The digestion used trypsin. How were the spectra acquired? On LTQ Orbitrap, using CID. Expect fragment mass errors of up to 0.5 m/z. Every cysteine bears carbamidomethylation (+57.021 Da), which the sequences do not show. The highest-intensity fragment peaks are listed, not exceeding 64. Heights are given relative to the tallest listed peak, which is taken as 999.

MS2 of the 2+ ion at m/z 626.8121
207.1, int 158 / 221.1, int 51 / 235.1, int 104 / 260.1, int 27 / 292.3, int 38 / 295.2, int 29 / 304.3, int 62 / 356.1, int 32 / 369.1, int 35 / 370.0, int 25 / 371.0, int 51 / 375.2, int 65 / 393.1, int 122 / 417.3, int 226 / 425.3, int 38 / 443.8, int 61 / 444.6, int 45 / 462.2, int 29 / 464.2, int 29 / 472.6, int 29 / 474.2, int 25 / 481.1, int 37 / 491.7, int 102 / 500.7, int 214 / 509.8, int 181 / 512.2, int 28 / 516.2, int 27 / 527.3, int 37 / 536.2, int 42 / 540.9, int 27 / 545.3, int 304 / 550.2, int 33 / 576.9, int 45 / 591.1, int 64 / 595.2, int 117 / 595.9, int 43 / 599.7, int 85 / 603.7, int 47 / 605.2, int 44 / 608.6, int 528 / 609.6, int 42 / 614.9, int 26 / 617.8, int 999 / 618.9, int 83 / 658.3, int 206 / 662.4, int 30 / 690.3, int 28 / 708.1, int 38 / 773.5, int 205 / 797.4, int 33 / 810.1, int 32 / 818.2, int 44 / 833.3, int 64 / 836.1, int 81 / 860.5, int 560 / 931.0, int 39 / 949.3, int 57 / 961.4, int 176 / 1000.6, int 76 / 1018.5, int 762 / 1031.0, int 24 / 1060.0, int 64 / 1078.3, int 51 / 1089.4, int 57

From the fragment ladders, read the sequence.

The precursor ion (m/z 626.8121, charge 2+) has a neutral mass of 1251.610 Da.

y series, reading in from the C-terminus, initial value water plus a proton (19.018):
y2 304.3: +285.3 = a gap (could be E + R, or V + W, in either order)
y3 417.3: +113.0 = L/I
y4 545.3: +128.0 = K/Q
y5 658.3: +113.0 = L/I
y6 773.5: +115.2 = D
y7 860.5: +87.0 = S
y8 961.4: +100.9 = T
y9 1018.5: +57.1 = G
y10 1089.4: +70.9 = A
Last y ion to whole peptide (MH+): 163.2 = Y

b ladder, starting at 1.007 for a proton, read from the N-terminus:
b2 235.1: +234.1 = a gap (could be A + Y, or F + S, or H + P, or M(+15.99) + S, in either order)
b3 292.3: +57.2 = G
b4 393.1: +100.8 = T
b6 595.2: +202.1 = a gap (could be A + M, or D + S, or T + T, in either order)

From these steps alone: YAGTSDL(K/Q)L[gap 285.3]. Each L may be isoleucine.

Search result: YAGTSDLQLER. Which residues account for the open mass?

285.3: ER, 285.144 by calculation
The peptide's calculated mass is 1251.610 Da.

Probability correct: 99%
Peak annotations:
207.1  a2
235.1  b2
292.3  b3
304.3  y2
375.2  b4-H2O
393.1  b4
417.3  y3
462.2  b5-H2O
500.7  y9-H2O 2+
509.8  y9 2+
527.3  y4-H2O
545.3  y4
595.2  b6
617.8  precursor-H2O 2+
658.3  y5
690.3  b7-H2O
773.5  y6
818.2  b8-H2O
860.5  y7
961.4  y8
1000.6  y9-H2O
1018.5  y9
1089.4  y10